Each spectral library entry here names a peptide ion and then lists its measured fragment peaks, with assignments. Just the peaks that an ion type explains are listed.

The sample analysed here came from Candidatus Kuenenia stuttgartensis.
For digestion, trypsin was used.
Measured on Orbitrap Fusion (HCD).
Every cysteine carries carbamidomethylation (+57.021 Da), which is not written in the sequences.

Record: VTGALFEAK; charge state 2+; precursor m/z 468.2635
120.081(9) [imm(F)]
129.103(18) [y1-H2O]
130.087(4) [y1-NH3]
131.082(3) [internal TG-CO]
147.114(10) [y1]
159.077(10) [internal TG]
173.129(76) [a2]
183.114(7) [b2-H2O]
200.141(4) [y2-H2O]
201.125(33) [b2]
218.151(31) [y2]
230.115(15) [internal TGA]
233.166(4) [internal LF-CO]
240.136(11) [b3-H2O]
242.151(18) [internal GAL]
249.125(3) [internal FE-CO]
258.146(3) [b3]
261.161(6) [internal LF]
277.120(13) [internal FE]
329.184(21) [b4]
343.199(7) [internal TGAL]
347.194(20) [y3]
348.157(7) [internal FEA]
389.220(6) [internal GALF]
390.204(6) [internal LFE]
461.242(4) [internal ALFE]
494.263(40) [y4]
607.348(26) [y5]
678.386(15) [y6]
735.407(100) [y7]
818.444(6) [y8-H2O]
836.456(60) [y8]
Estimated confidence: 99%

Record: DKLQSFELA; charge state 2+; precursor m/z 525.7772
120.081(45) [imm(F)]
203.140(75) [y2]
226.120(24) [b2-H2O]
244.130(19) [b2]
339.204(21) [b3-H2O]
357.215(16) [b3]
364.152(37) [internal SFE]
468.247(25) [b4-NH3]
477.236(9) [internal SFEL]
485.274(31) [b4]
554.296(18) [b5-H2O]
572.307(22) [b5]
701.366(9) [b6-H2O]
702.348(15) [b6-NH3]
719.376(29) [b6]
820.425(12) [a7]
830.409(29) [b7-H2O]
831.388(27) [b7-NH3]
848.419(100) [b7]
Estimated confidence: 99%